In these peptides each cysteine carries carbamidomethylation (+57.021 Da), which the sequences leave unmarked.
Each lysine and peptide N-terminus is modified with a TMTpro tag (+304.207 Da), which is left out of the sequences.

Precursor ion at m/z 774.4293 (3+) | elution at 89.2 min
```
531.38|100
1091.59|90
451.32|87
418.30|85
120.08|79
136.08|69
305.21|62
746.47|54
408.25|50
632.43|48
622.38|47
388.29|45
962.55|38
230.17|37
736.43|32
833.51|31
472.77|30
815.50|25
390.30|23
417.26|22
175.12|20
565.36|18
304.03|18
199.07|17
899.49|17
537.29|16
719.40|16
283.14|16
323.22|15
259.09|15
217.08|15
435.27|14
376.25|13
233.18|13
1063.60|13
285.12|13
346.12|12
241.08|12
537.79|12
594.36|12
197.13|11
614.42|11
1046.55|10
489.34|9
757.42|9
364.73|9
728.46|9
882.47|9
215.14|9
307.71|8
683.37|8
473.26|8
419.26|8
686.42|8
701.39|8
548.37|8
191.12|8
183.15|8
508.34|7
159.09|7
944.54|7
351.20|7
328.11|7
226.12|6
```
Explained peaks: 451.32 -> y1 +K, 565.36 -> y2 +N, 622.38 -> y3 +G, 736.43 -> y4 +N, 899.49 -> y5 +Y, 1046.55 -> y6 +F, 418.30 -> b1 +L, 531.38 -> b2 +I, 632.43 -> b3 +T, 746.47 -> b4 +N, 833.51 -> b5 +S, 962.55 -> b6 +E, 1091.59 -> b7 +E, 719.40 -> y4-NH3, 882.47 -> y5-NH3, 614.42 -> b3-H2O, 728.46 -> b4-H2O, 815.50 -> b5-H2O, 944.54 -> b6-H2O, 390.30 -> a1, 1063.60 -> a7, 197.13 -> IT-H2O internal, 199.07 -> SE-H2O internal, 215.14 -> IT internal, 217.08 -> SE internal, 241.08 -> EE-H2O internal, 259.09 -> EE internal, 328.11 -> SEE-H2O internal, 346.12 -> SEE internal, 120.08 -> F immonium, 136.08 -> Y immonium, 305.21 -> whole tag
Matches:
1. LITNSEEIAFYNGNK (99%)
Modifications: only the fixed ones
Molecular formula: C92[13C]14H167N21[15N]4O32
Monoisotopic mass: 2320.2560 Da
Mass error: +4.3 ppm
Explained intensity: 70%
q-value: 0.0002
Source protein: ATP-binding cassette sub-family D member 3 (Abcd3, P16970)
Measured neutral mass: 2320.266 Da
Residues whose order the peaks leave open: I8-A9

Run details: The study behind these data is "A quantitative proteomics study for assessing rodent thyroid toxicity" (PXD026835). Species: Rattus norvegicus. Sample details: strain: Wistar (RjHan:WI), male; material: liver; fraction: 1. Protease for the digest: trypsin. Fragmentation by HCD; spectra measured on Q Exactive HF.